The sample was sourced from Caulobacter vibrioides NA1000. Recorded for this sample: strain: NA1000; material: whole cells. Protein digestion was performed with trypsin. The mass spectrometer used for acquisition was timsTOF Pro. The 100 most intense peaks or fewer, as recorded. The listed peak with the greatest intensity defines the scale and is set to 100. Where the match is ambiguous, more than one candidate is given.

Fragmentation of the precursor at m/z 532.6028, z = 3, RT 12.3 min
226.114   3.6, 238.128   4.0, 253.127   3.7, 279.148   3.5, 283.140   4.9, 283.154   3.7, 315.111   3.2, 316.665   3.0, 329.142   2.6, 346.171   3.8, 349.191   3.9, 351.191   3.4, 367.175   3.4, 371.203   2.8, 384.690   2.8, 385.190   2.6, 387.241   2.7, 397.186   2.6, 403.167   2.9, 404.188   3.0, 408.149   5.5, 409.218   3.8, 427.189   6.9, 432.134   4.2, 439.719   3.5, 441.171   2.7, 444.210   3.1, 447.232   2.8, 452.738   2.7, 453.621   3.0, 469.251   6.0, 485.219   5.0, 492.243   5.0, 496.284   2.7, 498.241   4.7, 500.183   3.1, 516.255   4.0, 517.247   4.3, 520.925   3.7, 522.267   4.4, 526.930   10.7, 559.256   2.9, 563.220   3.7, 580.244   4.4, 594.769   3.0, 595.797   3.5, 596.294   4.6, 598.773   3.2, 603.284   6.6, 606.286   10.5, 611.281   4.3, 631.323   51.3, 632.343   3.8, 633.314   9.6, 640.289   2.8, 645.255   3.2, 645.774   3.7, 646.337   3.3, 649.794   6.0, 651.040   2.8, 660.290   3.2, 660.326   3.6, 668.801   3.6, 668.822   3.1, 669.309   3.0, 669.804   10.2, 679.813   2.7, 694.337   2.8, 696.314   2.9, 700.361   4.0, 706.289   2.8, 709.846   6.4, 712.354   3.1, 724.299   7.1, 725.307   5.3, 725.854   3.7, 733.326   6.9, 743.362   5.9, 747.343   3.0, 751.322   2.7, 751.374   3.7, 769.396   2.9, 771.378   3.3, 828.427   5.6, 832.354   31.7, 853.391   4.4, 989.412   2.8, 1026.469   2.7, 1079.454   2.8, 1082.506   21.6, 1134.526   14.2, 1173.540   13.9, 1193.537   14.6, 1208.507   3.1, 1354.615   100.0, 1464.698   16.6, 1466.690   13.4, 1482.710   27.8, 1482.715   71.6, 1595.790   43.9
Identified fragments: 349.19: y3 +AMK; 631.32: y6 +PQG; 384.69: y7++ +H; 1082.51: y10 +GEQ; 1354.62: y13 +GSQ; 1482.71: y14 +K; 700.36: b7; 828.43: b8 +Q; 595.80: b11++ +HPQ; 517.25: y5-NH3; 1193.54: y11-NH3; 640.29: y12-H2O++; 668.80: y13-H2O++; 1464.70: y14-H2O; 496.28: b5-H2O; 526.93: parent-NH3+++; 1595.79: parent; 283.14: internal PQG; 485.22: internal PQGAM; 385.19: y7++ isotope; 596.29: b11++ isotope; 669.31: y13-H2O++ isotope
Best match: IKGSQGEQHPQGAMK
Assignment confidence: high, 99%
Molecular formula: C66H110N22O22S | Monoisotopic mass: 1594.7886 Da | Backbone bonds with an ion: 8 of 14 | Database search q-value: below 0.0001 | Source protein: ATP-dependent nuclease subunit B AddB (addB, A0A0H3CC48) | Residues: 264-278 | Species: Caulobacter vibrioides | Precursor neutral mass: 1594.787 Da | Residues the ladder does not order: G3-Q5, G6-E7, P10-Q11, A13-K15